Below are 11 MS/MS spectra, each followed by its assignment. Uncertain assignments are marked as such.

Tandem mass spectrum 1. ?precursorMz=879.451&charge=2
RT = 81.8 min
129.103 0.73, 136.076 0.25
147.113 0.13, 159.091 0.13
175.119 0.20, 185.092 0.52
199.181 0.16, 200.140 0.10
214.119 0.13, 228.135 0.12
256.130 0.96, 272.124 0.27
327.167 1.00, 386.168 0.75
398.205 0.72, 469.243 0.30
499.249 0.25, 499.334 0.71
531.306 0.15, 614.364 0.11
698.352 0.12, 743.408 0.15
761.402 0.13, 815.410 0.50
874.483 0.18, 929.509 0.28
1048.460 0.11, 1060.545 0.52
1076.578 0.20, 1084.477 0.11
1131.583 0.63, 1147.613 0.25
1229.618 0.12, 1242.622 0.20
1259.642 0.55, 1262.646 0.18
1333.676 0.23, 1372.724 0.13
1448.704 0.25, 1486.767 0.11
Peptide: (+57.02)-VDNIQAGELTEGIWR
Probability: 0.55
Other possibilities: VD(+57.02)NIQAGELTEGIWR, 0.15
Localization is not certain.
Assigned peaks (top candidate):
| m/z | ion |
|---|---|
| 129.103 | a(1) |
| 159.091 | imm(W) |
| 175.119 | y(1) |
| 200.140 | internal NI-CO |
| 228.135 | internal NI |
| 272.124 | b(2) |
| 386.168 | b(3) |
| 499.249 | b(4) |
| 531.306 | y(4) |
| 698.352 | b(6) |
| 761.402 | y(6) |
| 874.483 | y(7) |
| 1060.545 | y(9) |
| 1131.583 | y(10) |
| 1242.622 | y(11)-NH3 |
| 1259.642 | y(11) |
| 1372.724 | y(12) |
| 1486.767 | y(13) |

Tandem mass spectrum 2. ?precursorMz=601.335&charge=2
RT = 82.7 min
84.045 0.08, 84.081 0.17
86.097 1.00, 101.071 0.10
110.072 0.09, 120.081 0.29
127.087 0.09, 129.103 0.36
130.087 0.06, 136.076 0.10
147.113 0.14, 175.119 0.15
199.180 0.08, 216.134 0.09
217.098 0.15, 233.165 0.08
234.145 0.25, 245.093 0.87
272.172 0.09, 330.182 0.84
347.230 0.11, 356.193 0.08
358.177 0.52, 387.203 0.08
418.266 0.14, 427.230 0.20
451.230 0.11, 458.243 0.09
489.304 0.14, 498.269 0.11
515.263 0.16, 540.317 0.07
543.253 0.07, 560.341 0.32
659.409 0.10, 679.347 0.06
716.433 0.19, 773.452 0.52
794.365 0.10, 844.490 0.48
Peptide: D(-18.01)FLAGGVAAAISK
Probability: 0.90
Assigned peaks:
| m/z | ion |
|---|---|
| 84.081 | imm(K-NH3) |
| 86.097 | imm(L/I) |
| 120.081 | imm(F) |
| 129.103 | y(1)-H2O |
| 130.087 | y(1)-NH3 |
| 147.113 | y(1) |
| 216.134 | y(2)-H2O |
| 217.098 | a(2) |
| 234.145 | y(2) |
| 245.093 | b(2) |
| 330.182 | a(3) |
| 347.230 | y(3) |
| 358.177 | b(3) |
| 418.266 | y(4) |
| 489.304 | y(5) |
| 515.263 | a(6) |
| 543.253 | b(6) |
| 560.341 | y(6) |
| 659.409 | y(7) |
| 716.433 | y(8) |
| 773.452 | y(9) |
| 844.490 | y(10) |

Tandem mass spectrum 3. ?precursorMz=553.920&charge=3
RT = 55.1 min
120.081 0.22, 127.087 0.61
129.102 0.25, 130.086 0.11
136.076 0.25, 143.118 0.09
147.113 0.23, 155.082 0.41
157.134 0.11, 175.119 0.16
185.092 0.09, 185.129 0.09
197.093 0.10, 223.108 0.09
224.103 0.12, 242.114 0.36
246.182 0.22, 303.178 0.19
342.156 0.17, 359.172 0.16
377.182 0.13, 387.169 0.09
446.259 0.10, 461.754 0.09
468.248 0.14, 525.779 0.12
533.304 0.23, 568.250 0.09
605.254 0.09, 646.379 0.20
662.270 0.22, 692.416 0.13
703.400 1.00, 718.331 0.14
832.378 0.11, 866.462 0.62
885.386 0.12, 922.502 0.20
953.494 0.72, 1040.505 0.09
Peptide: FH(+57.02)PEPYGLEDDQR
Probability: 0.40
Other possibilities: (+57.02)-FHPEPYGLEDDQR, 0.30
Localization is not certain.
Assigned peaks (top candidate):
| m/z | ion |
|---|---|
| 120.081 | imm(F) |
| 136.076 | imm(Y) |
| 175.119 | y(1) |
| 303.178 | y(2) |
| 342.156 | b(2) |
| 568.250 | b(4) |
| 662.270 | y(5) |
| 832.378 | y(7) |
| 885.386 | b(7) |

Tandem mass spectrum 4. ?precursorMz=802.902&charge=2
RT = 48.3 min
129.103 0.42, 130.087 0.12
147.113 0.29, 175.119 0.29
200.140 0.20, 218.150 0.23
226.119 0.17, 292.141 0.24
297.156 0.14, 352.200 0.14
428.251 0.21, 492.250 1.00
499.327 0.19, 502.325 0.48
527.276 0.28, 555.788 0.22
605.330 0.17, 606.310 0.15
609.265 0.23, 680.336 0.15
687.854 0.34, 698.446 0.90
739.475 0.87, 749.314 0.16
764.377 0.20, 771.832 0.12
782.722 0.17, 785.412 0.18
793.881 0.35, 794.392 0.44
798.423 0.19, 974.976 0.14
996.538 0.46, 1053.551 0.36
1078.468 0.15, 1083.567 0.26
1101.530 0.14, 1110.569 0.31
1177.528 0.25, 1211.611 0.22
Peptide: ETPH(+57.02)SPGVEDAPIAK
Probability: 0.40
Assigned peaks:
| m/z | ion |
|---|---|
| 129.103 | y(1)-H2O |
| 130.087 | y(1)-NH3 |
| 147.113 | y(1) |
| 200.140 | y(2)-H2O |
| 218.150 | y(2) |
| 499.327 | y(5) |
| 609.265 | b(5) |
| 687.854 | y(13)(2+) |
| 794.392 | parent-NH3(2+) |
| 996.538 | y(10) |
| 1083.567 | y(11) |
| 1177.528 | b(11) |

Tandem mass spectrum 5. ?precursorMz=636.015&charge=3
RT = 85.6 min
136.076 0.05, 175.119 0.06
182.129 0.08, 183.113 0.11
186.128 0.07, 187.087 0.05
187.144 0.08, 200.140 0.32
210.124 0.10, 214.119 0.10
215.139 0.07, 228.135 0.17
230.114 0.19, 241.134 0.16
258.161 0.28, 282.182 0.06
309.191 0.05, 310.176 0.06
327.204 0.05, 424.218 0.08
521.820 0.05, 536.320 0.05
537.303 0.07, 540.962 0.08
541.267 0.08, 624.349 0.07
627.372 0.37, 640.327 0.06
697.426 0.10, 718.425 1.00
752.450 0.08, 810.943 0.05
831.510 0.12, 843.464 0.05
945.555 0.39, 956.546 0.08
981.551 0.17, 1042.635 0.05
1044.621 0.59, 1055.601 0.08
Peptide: WVPSLNEVPLHYLKPN
Probability: 0.60
Assigned peaks:
| m/z | ion |
|---|---|
| 136.076 | imm(Y) |
| 230.114 | y(2) |
| 258.161 | a(2) |
| 540.962 | y(14)(3+) |
| 810.943 | y(14)(2+) |
| 981.551 | y(8) |

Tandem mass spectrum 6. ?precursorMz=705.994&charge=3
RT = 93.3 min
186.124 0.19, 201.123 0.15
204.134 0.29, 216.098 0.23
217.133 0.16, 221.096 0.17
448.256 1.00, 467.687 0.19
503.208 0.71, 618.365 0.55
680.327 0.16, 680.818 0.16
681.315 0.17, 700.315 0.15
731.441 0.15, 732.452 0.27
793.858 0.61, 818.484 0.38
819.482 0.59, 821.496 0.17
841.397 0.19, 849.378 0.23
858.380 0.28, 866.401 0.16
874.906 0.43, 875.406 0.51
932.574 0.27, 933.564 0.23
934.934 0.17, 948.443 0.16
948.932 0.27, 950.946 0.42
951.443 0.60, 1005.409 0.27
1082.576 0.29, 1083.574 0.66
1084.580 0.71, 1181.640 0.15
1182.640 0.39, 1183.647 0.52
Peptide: no peptide assigned

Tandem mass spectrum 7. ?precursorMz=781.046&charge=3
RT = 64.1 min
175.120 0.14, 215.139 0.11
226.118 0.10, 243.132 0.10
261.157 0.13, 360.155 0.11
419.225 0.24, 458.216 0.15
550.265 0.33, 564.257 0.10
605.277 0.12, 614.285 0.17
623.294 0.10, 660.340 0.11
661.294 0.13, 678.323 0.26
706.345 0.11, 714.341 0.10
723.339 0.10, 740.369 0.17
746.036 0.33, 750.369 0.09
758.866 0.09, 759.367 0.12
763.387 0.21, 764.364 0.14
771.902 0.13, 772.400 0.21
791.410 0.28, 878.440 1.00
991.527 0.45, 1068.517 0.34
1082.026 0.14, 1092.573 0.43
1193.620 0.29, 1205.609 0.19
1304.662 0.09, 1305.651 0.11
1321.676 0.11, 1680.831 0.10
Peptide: (+57.02)-MQTDKPFDQTTISLQMGTNK
Probability: 0.65
Other possibilities: M(+57.02)QTDKPFDQTTISLQMGTNK, 0.05
Localization is not certain.
Assigned peaks (top candidate):
| m/z | ion |
|---|---|
| 215.139 | internal TI |
| 261.157 | y(2) |
| 360.155 | internal PFD |
| 419.225 | y(4) |
| 550.265 | y(5) |
| 661.294 | b(5) |
| 678.323 | y(6) |
| 723.339 | b(12)-H2O(2+) |
| 791.410 | y(7) |
| 878.440 | y(8) |
| 991.527 | y(9) |
| 1068.517 | y(19)-NH3(2+) |
| 1092.573 | y(10) |
| 1193.620 | y(11) |
| 1304.662 | y(12)-NH3 |
| 1321.676 | y(12) |
| 1680.831 | y(15) |

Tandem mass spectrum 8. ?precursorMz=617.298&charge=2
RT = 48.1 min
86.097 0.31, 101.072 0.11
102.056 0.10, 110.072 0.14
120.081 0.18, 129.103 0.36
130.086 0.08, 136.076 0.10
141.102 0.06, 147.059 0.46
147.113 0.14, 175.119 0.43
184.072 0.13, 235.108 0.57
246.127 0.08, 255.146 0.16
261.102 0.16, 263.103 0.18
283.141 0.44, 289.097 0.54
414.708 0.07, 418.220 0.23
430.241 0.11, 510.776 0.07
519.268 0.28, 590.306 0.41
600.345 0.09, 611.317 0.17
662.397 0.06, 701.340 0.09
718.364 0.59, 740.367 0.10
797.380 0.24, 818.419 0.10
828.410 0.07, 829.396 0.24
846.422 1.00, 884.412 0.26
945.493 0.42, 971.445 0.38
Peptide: GGC(+71.04)VQQATGWR
Probability: 0.70
Assigned peaks:
| m/z | ion |
|---|---|
| 101.072 | imm(Q) |
| 175.119 | y(1) |
| 261.102 | a(3) |
| 289.097 | b(3) |
| 414.708 | y(7)-H2O(2+) |
| 418.220 | y(3) |
| 519.268 | y(4) |
| 590.306 | y(5) |
| 701.340 | y(6)-NH3 |
| 718.364 | y(6) |
| 828.410 | y(7)-H2O |
| 829.396 | y(7)-NH3 |
| 846.422 | y(7) |
| 945.493 | y(8) |

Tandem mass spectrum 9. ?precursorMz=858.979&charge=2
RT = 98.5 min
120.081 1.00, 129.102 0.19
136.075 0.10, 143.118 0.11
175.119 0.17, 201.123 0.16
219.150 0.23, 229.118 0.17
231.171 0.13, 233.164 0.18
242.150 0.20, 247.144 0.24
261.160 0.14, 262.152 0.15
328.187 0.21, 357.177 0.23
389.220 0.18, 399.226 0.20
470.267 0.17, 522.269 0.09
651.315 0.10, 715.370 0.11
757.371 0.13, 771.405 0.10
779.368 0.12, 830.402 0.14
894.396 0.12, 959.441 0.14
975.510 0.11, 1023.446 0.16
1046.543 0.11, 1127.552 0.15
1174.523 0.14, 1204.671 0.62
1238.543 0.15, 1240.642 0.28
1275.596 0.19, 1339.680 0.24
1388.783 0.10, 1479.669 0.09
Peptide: IQDLIDDKDALVFVL
Probability: 0.80
Assigned peaks:
| m/z | ion |
|---|---|
| 120.081 | imm(F) |
| 231.171 | y(2) |
| 242.150 | b(2) |
| 357.177 | b(3) |
| 399.226 | internal DALV |
| 470.267 | b(4) |
| 1127.552 | b(10) |
| 1240.642 | b(11) |

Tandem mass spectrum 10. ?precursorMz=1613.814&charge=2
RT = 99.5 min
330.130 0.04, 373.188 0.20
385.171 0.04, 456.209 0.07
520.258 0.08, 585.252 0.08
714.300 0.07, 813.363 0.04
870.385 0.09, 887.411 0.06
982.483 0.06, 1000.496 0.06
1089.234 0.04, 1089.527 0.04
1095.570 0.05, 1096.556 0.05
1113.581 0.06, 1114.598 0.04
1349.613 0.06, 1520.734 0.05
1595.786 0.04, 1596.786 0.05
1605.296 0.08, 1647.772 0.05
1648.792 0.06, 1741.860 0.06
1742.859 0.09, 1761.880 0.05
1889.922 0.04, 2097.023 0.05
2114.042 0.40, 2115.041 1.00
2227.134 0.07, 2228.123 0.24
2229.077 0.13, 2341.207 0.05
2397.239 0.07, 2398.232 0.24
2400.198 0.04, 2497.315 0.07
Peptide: QSSVAEEVGLLPQQIQAVRDDVESQFPAW
Probability: 0.90
Assigned peaks:
| m/z | ion |
|---|---|
| 330.130 | internal AEE |
| 373.188 | y(3) |
| 385.171 | b(4)-NH3 |
| 456.209 | b(5)-NH3 |
| 520.258 | y(4) |
| 585.252 | b(6)-NH3 |
| 714.300 | b(7)-NH3 |
| 813.363 | b(8)-NH3 |
| 870.385 | b(9)-NH3 |
| 887.411 | b(9) |
| 982.483 | b(10)-H2O |
| 1000.496 | b(10) |
| 1095.570 | b(11)-H2O |
| 1096.556 | b(11)-NH3 |
| 1113.581 | b(11) |
| 1349.613 | y(11) |
| 1605.296 | parent-NH3(2+) |
| 1647.772 | y(14) |
| 1742.859 | y(15)-H2O |
| 1761.880 | b(17)-NH3 |
| 2097.023 | y(18)-NH3 |
| 2114.042 | y(18) |
| 2227.134 | y(19) |
| 2397.239 | y(21) |

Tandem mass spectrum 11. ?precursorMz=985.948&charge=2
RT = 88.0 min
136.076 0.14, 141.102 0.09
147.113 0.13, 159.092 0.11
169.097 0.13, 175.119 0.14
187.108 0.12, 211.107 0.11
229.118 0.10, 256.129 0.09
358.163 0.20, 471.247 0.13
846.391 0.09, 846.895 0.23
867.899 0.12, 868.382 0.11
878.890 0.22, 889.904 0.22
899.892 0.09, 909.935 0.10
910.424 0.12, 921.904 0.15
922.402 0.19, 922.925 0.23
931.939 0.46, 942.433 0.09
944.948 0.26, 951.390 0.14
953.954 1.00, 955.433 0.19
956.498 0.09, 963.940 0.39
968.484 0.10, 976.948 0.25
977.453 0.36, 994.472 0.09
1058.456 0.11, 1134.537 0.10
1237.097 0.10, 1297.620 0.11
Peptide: unassigned

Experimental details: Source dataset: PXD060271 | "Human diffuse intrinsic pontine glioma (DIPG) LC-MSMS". Species sampled: Homo sapiens. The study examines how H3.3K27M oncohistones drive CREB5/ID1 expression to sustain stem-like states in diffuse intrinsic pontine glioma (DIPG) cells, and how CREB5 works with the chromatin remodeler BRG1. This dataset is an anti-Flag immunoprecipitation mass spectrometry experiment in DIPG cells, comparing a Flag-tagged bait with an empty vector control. Whole cell lysates pulled down with anti-Flag affinity gel; eluates run on SDS-PAGE, Coomassie-stained, all bands excised and in-gel digested; LC-MS/MS on Q Exactive HF; proteins searched against human UniProt at 1% FDR. Proteins were subjected to digestion with trypsin. Acquisition details: instrument Q Exactive HF, fragmentation HCD.